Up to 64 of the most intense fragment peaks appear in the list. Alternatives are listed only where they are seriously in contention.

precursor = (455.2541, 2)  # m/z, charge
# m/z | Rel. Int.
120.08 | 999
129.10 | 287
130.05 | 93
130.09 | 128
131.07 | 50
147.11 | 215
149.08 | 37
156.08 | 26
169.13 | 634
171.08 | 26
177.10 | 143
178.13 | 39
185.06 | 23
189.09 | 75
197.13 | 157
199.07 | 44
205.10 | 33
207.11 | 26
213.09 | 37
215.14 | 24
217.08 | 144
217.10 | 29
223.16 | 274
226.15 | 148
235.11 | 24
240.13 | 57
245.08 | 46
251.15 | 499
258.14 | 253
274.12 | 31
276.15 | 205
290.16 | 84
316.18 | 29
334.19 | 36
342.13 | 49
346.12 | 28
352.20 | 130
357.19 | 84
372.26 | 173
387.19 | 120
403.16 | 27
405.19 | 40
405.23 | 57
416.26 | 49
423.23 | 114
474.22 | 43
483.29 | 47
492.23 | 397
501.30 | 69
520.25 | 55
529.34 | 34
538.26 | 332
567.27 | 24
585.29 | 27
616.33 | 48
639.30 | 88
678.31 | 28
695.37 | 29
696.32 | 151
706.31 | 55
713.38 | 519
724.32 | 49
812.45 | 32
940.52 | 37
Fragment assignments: 147.11 = y1, 372.26 = y3, 501.30 = y4, 616.33 = y5, 713.38 = y6, 357.19 = y6++, 812.45 = y7, 197.13 = b2, 129.10 = y1-H2O, 130.09 = y1-NH3, 483.29 = y4-H2O, 695.37 = y6-H2O, 169.13 = a2, 342.13 = PDE internal, 567.27 = PDEPK internal
Leading candidate: PVPDEPKK (99%)
Chemical formula: C41H68N10O13; Share of listed intensity explained: 32%; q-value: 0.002; Neutral mass: 908.494 Da; Peptide ends: one end was not made by the enzyme; Residues the ladder does not order: P6-K7

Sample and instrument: The analysed material came from Marchantia polymorpha. Enzyme used for proteolysis: trypsin. The spectra come from Orbitrap Exploris 480, and fragmentation was by HCD.